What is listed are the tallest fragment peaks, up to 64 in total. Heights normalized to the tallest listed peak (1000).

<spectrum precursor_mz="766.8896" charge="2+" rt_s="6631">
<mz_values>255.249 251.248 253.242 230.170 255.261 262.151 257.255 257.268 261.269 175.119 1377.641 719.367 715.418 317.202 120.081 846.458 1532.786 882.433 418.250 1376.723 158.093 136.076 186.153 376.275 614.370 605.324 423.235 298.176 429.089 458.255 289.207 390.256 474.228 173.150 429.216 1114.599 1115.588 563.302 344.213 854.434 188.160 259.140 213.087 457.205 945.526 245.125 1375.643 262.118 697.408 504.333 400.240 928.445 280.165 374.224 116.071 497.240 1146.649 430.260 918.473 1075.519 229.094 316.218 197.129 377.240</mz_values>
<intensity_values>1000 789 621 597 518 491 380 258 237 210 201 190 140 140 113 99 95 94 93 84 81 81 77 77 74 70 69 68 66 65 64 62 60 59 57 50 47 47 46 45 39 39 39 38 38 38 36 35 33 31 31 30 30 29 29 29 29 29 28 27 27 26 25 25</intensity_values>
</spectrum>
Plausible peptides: {"(tmt)-NNFNYVEFTR": "90%"}
Calculated monoisotopic mass: 1531.7622 Da; Precursor mass error: +1.6 ppm; Bond coverage: 7 of 9; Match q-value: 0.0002; Protein match: Myosin, light chain 12, genome duplicate 1 (A0A3Q2FPY4); Organism: Cyprinodon variegatus; Observed mass: 1531.765 Da; Order not shown by the fragments: V6-E7, F8-T9
Identified fragments:
175.119	y1
423.235	y3
928.445	y7
1075.519	y8
344.213	b1
458.255	b2
605.324	b3
719.367	b4
882.433	b5
158.093	y1-NH3
259.140	y2-NH3
316.218	a1
430.260	a2
854.434	a5
120.081	F immonium
136.076	Y immonium
230.170	tag ion
Likely co-fragmented peptide: (tmt)-STPVTMVLPDSR, 2+, precursor 766.42. Ions: y2 262.151, b2 418.250, y4 474.228, b4 614.370, b5 715.418, b6 846.458, y8 918.473, b7 945.526, y10 1114.599

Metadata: Species: Cyprinodon variegatus. The study asks how the synthetic estrogen ethinyl estradiol changes the liver proteome of adult male sheepshead minnow. Fish were exposed to 100 ng/L ethinyl estradiol or a DMSO solvent control for 7 days. Five pools per treatment, each of three fish, were labelled in one TMT10-plex set and split into 8 fractions. Conditions of this sample: run type: fraction series; material: liver; sex: male; TMT mix: 5 ethinyl estradiol 100 ng/L pools and 5 solvent control (DMSO) pools; time: 7 days exposure. Cleavage enzyme: trypsin. For these measurements the instrument was LTQ Orbitrap Elite.